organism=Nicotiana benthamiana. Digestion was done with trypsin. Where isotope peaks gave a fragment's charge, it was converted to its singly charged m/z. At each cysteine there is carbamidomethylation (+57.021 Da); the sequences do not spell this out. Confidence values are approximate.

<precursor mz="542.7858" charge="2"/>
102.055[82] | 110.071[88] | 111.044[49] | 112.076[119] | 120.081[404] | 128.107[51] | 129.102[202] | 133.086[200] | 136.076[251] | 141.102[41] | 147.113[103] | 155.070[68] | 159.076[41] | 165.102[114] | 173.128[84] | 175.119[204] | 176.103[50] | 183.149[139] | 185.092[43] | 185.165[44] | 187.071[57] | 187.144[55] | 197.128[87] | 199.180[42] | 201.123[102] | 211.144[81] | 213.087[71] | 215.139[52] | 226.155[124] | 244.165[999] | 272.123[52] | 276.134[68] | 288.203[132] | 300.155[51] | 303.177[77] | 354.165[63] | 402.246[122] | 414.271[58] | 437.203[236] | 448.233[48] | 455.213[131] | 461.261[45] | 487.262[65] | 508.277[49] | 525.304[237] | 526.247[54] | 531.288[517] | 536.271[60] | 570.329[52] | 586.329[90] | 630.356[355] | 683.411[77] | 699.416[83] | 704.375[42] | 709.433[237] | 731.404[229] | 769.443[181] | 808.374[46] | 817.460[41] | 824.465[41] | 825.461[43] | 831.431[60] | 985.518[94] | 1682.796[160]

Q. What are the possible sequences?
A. [-17.0265]-QELTVEVQR [0.99]

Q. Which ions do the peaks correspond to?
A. imm E at 102.055, y1 at 175.119, a2 at 213.087, y2 at 303.177, b3 at 354.165, y3 at 402.246, b4-H2O at 437.203, b4 at 455.213, y4 at 531.288, b5-H2O at 536.271, y5 at 630.356, y6 at 731.404

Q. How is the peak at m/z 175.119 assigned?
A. m/z 175.119 = y1; the last residue (R), charge 1+.

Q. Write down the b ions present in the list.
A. b3 and b4.

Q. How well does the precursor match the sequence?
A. Computed m/z 542.7853, giving +0.9 ppm error.

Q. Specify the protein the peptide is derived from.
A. Protein FLX-like 1 (LOC104226908, A0A1U7WJ63, Nicotiana sylvestris), residues 160 to 168 (other genes whose proteins hold it: 2).